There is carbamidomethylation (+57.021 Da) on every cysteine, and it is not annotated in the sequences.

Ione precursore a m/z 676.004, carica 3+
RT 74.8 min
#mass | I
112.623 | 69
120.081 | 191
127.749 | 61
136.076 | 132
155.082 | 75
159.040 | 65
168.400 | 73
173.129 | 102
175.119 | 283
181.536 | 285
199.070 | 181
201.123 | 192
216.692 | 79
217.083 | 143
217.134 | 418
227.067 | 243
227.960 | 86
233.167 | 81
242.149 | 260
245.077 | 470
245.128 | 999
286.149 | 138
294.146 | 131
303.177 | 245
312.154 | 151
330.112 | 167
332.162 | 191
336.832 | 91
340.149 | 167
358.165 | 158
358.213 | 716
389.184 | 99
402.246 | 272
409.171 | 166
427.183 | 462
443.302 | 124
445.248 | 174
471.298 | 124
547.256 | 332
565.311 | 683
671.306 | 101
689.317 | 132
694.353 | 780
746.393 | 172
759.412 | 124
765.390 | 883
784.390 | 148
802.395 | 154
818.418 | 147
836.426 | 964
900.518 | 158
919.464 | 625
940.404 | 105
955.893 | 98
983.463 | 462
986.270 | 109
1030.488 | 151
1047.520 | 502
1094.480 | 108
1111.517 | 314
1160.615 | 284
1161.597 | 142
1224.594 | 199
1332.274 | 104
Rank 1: EDLSPFIIQM[+15.9949]AAEYVQR (near certain)
Mods: oxidation on M10
Chemical formula: C90H140N22O29S
Theoretical neutral mass: 2024.9877 Da
Matched intensity: 81%
Measured neutral mass: 2024.990 Da
Fragment assignments: 120.081 (imm. F); 136.076 (imm. Y); 173.129 (internal LS-28); 175.119 (y1); 201.123 (internal LS); 217.083 (a2); 217.134 (internal PF-28); 227.067 (b2-18); 242.149 (internal IQ); 245.077 (b2); 245.128 (internal PF); 286.149 (y2-17); 303.177 (y2); 332.162 (internal SPF); 340.149 (b3-18); 358.165 (b3); 358.213 (internal PFI); 389.184 (internal IQM[+15.9949]); 402.246 (y3); 427.183 (b4-18); 445.248 (internal LSPF); 471.298 (internal PFII); 547.256 (y9-18^2); 565.311 (y4); 671.306 (b6-18); 689.317 (b6); 694.353 (y5); 746.393 (internal PFIIQM[+15.9949]); 765.390 (y6); 784.390 (b7-18); 802.395 (b7); 818.418 (y7-18); 836.426 (y7); 919.464 (y8-64); 983.463 (y8); 1047.520 (y9-64); 1111.517 (y9); 1160.615 (y10-64); 1224.594 (y10)

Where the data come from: Sample organism: Mus musculus. Conditions of this sample: material: liver extracellular matrix scaffold; genotype: wild type (Mfap2+/+ littermate); treatment: carbon tetrachloride (CCl4) injection; time: 8 weeks of CCl4; extract: decellularized insoluble matrix, in-solution digest. The protein sample was treated with trypsin for digestion. The instrument in this experiment was LTQ Orbitrap Elite; ions were fragmented by HCD.